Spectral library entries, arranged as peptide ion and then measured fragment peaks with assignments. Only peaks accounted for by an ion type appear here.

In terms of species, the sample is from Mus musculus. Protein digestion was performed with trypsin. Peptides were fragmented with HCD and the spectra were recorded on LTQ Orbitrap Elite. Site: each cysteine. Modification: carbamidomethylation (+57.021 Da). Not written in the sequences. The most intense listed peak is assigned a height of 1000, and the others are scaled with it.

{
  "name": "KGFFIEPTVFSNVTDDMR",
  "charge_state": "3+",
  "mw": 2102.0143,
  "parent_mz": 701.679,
  "mass": [120.080, 173.128, 175.119, 186.124, 201.123, 202.082, 306.160, 349.152, 421.187, 480.260, 501.281, 536.213, 593.343, 637.262, 722.388, 733.887, 736.331, 833.351, 850.374, 902.477, 920.485, 937.405, 1001.545, 1019.556, 1067.453, 1084.475, 1166.621, 1367.702],
  "I": [700, 63, 120, 81, 67, 91, 600, 67, 150, 77, 60, 154, 121, 1000, 388, 67, 286, 84, 326, 388, 308, 494, 107, 692, 139, 381, 98, 68],
  "ion": ["Imm-F", "TV-CO internal", "y1", "b2", "TV internal", "SN internal", "y2", "FSN internal", "y3", "b4", "b9-H2O 2+", "y4", "b5", "y5", "b6", "b13 2+", "y6", "y7-NH3", "y7", "b8-H2O", "b8", "y8", "b9-H2O", "b9", "y9-NH3", "y9", "b10", "b12"]
}
Confidence: 0.99

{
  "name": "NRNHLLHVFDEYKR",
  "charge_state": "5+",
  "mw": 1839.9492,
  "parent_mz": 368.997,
  "mass": [120.081, 136.076, 175.119, 233.643, 235.108, 251.151, 263.103, 289.160, 303.215, 318.174, 429.213, 443.247, 466.281, 522.260, 595.325, 710.355, 748.428, 857.425],
  "I": [1000, 240, 319, 117, 125, 56, 57, 92, 146, 56, 70, 87, 76, 104, 91, 126, 119, 62],
  "ion": ["Imm-F", "Imm-Y", "y1", "y3 2+", "FD-CO internal", "HL internal", "FD internal", "y4-H2O 2+", "y2", "b5 2+", "y6 2+", "b7 2+", "y3", "b4", "y4", "y5", "b6", "y6"]
}
Confidence: 0.99